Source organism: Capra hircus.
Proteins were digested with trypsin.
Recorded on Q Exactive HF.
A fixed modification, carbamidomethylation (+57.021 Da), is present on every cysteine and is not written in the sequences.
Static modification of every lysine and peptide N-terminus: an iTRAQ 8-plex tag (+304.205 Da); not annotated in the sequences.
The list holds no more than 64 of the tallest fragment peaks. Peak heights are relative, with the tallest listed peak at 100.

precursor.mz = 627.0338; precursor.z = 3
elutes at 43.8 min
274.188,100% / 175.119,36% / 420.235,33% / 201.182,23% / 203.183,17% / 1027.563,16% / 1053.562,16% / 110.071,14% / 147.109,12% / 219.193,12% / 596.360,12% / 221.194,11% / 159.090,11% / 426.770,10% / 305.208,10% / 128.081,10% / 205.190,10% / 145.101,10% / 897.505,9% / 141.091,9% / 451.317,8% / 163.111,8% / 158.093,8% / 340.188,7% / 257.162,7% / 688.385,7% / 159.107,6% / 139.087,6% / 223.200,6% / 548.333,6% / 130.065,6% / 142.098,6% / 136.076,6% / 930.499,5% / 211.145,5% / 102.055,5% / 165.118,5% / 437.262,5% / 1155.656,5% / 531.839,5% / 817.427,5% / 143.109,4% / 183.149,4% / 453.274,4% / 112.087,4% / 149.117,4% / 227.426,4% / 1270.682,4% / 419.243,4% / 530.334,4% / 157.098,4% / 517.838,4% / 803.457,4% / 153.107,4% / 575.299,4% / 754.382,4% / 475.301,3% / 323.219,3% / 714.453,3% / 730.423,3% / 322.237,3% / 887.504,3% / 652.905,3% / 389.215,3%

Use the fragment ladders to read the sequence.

Precursor m/z = 627.0338, charge = 3+, neutral mass = 1878.080 Da.

Starting from water plus a proton (19.018), the y series reads from the C-terminus:
y1 175.119: +156.101 = R
y2 274.188: +99.069 = V
y3 389.215: +115.027 = D
y4 575.299: +186.084 = W
y5 688.385: +113.086 = L/I
y6 817.427: +129.042 = E
y7 930.499: +113.072 = L/I
y8 1027.563: +97.064 = P
Gap from the last y ion to MH+: 851.52 = a mass that would fit D + K(+304.21), after taking off the terminal +304.21

So far the sequence reads (851.52 Da)PLELWDVR, with masses in place of the unread parts. Any L could be I.

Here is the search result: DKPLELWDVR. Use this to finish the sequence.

The gap of 851.52 is (itraq8)-DK(itraq8), calculated 851.533.
The whole peptide comes to 1878.082 Da, against 1878.080 measured.

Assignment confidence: near certain, 99%
Identified fragments: y1 175.12; y2 274.19; y3 389.22; y4 575.30; y5 688.39; y6 817.43; y7 930.50; y8 1027.56; y9²⁺ 730.42; b1 420.24; b2²⁺ 426.77; b3²⁺ 475.30; b4²⁺ 531.84; b5²⁺ 596.36; b6²⁺ 652.91; b8²⁺ 803.46; y1-NH3 158.09; y2-NH3 257.16; PL-CO internal 183.15; PL internal 211.15; PLE internal 340.19; PLEL internal 453.27; PLELWD internal 754.38; E immonium 102.06; R-NH3 immonium 112.09; W immonium 159.09